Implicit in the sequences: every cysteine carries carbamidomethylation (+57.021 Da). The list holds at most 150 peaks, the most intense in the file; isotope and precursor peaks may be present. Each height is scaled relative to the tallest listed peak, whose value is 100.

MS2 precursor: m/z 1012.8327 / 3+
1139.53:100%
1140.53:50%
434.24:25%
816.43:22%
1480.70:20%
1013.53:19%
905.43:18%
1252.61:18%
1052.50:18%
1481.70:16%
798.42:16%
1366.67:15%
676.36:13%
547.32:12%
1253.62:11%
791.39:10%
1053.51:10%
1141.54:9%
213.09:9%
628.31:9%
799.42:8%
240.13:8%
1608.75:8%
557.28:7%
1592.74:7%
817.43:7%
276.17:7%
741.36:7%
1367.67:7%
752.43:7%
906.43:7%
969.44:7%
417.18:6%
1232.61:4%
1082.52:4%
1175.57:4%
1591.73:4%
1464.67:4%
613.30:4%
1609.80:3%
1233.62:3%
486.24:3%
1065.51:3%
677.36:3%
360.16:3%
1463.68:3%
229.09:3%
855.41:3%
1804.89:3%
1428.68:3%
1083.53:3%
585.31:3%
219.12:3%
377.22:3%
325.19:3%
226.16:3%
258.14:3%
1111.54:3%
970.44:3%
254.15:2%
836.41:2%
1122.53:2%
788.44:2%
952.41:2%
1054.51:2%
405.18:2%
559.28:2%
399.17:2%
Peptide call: EKM(+15.99)VAAGLPDFGPVQNNISFNDEIGTTR (almost certain, 99%)
Monoisotopic mass: 3035.4659 Da
Precursor error: +3.4 ppm
Matched intensity: 88%
Bonds covered: 18 of 27
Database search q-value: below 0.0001
Measured neutral mass: 3035.476 Da
Annotated peaks: 1139.53 = y10, 1140.53 = y10 iso1, 434.24 = y4, 816.43 = b8, 1480.70 = y13, 905.43 = y8, 1252.61 = y11, 1052.50 = y9, 1481.70 = y13 iso1, 798.42 = b8-H2O, 1366.67 = y12, 676.36 = y6, 547.32 = y5, 1253.62 = y11 iso1, 791.39 = y7, 1053.51 = y9 iso1, 1141.54 = y10 iso2, 213.09 = int(PD), 628.31 = b6-H2O, 799.42 = b8-H2O iso1, 240.13 = b2-H2O, 1608.75 = y14, 557.28 = b5-H2O, 1592.74 = y14-NH3 iso1, 817.43 = b8 iso1, 276.17 = y2, 1367.67 = y12 iso1, 752.43 = b8-CH4SO, 906.43 = y8 iso1, 417.18 = int(PDFG), 1232.61 = b12, 1175.57 = b11, 1591.73 = y14-NH3, 1464.67 = y13-NH3 iso1, 613.30 = int(PDFGPV), 1233.62 = b12 iso1, 486.24 = b4-H2O, 677.36 = y6 iso1, 360.16 = int(PDF), 1463.68 = y13-NH3, 229.09 = int(NN), 1804.89 = y16, 377.22 = y3, 325.19 = int(PVQ), 258.14 = b2, 254.15 = int(GPV), 788.44 = a8, 1054.51 = y9 iso2, 405.18 = b3

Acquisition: The specimen is from Microbacterium sp. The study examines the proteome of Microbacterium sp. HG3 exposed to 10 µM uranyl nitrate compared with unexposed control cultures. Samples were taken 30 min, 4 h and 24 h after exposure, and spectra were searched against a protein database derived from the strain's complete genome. The sample: strain: HG3. The protein sample was treated with trypsin for digestion. Measured on Q Exactive HF.